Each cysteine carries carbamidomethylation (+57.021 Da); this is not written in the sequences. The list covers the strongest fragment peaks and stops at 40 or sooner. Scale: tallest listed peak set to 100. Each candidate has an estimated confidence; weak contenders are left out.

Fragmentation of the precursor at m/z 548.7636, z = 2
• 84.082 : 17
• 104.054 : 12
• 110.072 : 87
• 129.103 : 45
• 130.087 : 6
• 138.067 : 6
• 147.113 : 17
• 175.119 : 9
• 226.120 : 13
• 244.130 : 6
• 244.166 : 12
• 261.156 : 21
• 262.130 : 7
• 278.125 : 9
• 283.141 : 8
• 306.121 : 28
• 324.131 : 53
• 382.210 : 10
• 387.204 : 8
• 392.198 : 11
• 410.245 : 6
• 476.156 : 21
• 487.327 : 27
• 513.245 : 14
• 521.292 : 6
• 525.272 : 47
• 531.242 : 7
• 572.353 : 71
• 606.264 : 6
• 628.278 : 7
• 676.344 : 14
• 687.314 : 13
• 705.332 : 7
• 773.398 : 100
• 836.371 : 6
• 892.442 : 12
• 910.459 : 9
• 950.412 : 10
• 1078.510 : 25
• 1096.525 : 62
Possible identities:
  EGHPGQVMNK, 99%
Theoretical neutral mass: 1095.5131 Da
Precursor error: -0.4 ppm
Matched intensity: 64%
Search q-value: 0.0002
Fragment matches: 773.398: y7, 110.072: imm H, 1096.525: precursor, 324.131: b3, 129.103: y1-18, 306.121: b3-18, 261.156: y2, 84.082: imm K-17, 147.113: y1, 676.344: y6, 104.054: imm M, 392.198: y3, 950.412: b9, 382.210: int. PGQV, 910.459: y8, 387.204: y7^2, 283.141: int. PGQ, 705.332: b7, 836.371: b8, 244.130: y2-17, 130.087: y1-17, 606.264: b6

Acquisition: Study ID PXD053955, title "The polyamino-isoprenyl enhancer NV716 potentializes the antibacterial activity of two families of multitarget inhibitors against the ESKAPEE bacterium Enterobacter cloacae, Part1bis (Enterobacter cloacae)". Sample species: Enterobacter cloacae. Recorded for this sample: strain: ATCC 23355; material: cell lysate; extract: streptavidin enrichment of click-labelled proteins. The protease used was trypsin. Mass spectrometer: Q Exactive Plus. The software merged each recognised isotope cluster into one peak at charge 1.